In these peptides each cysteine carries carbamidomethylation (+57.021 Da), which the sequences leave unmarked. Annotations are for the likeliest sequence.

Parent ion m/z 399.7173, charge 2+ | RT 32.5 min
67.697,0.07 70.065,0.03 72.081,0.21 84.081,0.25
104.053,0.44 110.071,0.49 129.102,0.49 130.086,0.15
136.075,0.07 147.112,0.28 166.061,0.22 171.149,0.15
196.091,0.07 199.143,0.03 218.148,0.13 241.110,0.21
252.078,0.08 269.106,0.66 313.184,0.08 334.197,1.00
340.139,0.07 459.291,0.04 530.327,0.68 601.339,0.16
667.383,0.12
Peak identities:
* 147.112 = y1+
* 218.148 = y2+
* 459.291 = y4+
* 530.327 = y5+
* 667.383 = y6+
* 334.197 = y6++
* 269.106 = b2+
* 340.139 = b3+
* 129.102 = y1-H2O+
* 130.086 = y1-NH3+
* 241.110 = a2+
* 313.184 = internal-ALQ
* 84.081 = immonium K-NH3
* 104.053 = immonium M
* 110.071 = immonium H
First choice: MHALQAK, very high
Molecular formula: C34H59N11O9S
Monoisotopic mass: 797.4218 Da
From protein: Deoxyuridine 5'-triphosphate nucleotidohydrolase (dut, Q88C95)
Residues: 1-7
Organism: Pseudomonas putida

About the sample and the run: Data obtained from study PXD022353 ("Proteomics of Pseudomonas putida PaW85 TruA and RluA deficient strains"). This one is from Pseudomonas putida KT2440. Proteins were proteolysed with trypsin. The mass spectrometer was LTQ Orbitrap XL.